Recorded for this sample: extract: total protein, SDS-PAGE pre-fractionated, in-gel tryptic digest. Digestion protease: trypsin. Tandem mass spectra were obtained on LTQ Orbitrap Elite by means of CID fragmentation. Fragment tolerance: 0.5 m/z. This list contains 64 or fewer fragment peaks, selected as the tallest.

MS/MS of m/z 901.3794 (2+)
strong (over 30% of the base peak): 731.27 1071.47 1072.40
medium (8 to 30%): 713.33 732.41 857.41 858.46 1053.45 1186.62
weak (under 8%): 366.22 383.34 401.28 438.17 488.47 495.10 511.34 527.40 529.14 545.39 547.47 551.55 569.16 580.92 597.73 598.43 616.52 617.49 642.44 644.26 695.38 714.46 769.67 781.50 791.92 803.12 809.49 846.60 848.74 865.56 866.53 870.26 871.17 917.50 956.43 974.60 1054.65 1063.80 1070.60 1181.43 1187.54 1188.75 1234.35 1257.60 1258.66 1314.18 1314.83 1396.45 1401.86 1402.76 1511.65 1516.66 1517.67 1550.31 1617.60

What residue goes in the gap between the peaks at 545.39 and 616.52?
The separation is 71.13, consistent with alanine (A) at residue mass 71.04.

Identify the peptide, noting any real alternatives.
SPTDSGADPGANYYDGSK
Conf.: 99%
Lower-ranked matches: none close

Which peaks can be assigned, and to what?
569.16: y5
846.60: y7
917.50: y8
974.60: y9
1071.47: y10
1186.62: y11
1257.60: y12
1314.83: y13
1401.86: y14
1516.66: y15
809.49: y16^2+
401.28: b4
545.39: b6
616.52: b7
731.27: b8
1070.60: b12
1511.65: b15
383.34: b4-H2O
598.43: b7-H2O
713.33: b8-H2O
857.41: a10
1053.45: b12-NH3 or y10-H2O
617.49: b7 isotope
1072.40: y10 isotope
1187.54: y11 isotope
1258.66: y12 isotope
1402.76: y14 isotope
1517.67: y15 isotope

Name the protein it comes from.
Glycosyltransferase (CFC21_082558, A0A9R1I7I0, Triticum aestivum), residues 310 to 327 (not unique: other genes encoding it, 2).